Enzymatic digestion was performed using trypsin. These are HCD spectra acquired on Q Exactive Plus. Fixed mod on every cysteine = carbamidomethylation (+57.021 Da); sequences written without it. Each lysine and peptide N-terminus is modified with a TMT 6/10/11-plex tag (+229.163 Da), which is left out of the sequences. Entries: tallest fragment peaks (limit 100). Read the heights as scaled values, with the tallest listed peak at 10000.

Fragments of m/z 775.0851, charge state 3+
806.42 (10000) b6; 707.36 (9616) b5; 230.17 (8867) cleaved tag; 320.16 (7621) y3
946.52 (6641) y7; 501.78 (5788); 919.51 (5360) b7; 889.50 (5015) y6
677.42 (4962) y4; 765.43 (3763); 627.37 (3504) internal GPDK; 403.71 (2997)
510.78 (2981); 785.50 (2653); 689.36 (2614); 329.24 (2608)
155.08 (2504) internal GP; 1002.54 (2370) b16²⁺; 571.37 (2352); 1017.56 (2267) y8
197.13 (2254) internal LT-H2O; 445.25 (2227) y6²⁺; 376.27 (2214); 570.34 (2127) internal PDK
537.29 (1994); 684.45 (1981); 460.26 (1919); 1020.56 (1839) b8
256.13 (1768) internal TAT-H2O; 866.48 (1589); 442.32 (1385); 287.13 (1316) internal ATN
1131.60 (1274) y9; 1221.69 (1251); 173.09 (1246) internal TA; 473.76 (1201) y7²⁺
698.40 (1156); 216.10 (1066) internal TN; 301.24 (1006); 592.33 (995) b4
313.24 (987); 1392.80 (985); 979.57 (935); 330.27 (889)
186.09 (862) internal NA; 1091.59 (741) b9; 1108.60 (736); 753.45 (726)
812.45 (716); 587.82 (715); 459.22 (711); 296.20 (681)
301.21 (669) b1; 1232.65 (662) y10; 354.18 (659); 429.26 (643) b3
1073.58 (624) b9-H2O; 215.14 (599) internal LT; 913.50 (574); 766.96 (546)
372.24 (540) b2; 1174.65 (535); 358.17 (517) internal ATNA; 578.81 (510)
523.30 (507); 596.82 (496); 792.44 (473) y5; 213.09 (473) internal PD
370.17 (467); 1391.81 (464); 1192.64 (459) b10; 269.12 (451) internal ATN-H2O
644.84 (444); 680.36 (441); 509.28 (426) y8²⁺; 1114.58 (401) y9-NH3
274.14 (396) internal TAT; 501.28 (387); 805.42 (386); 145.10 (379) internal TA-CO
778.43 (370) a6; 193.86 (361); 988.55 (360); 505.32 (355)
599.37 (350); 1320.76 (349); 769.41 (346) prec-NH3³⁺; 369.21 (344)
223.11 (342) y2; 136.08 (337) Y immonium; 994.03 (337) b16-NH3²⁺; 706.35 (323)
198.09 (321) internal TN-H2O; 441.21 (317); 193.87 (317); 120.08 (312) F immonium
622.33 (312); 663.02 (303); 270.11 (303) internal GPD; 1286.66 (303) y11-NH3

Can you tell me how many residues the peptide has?
It has 19 residues.

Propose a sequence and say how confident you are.
AAGYDVLTATNAGPDKPGF
Reliability: 0.99

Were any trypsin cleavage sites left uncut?
Count: 0.

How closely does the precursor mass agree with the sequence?
The theoretical m/z is 775.0827, which gives an error of +3.1 ppm.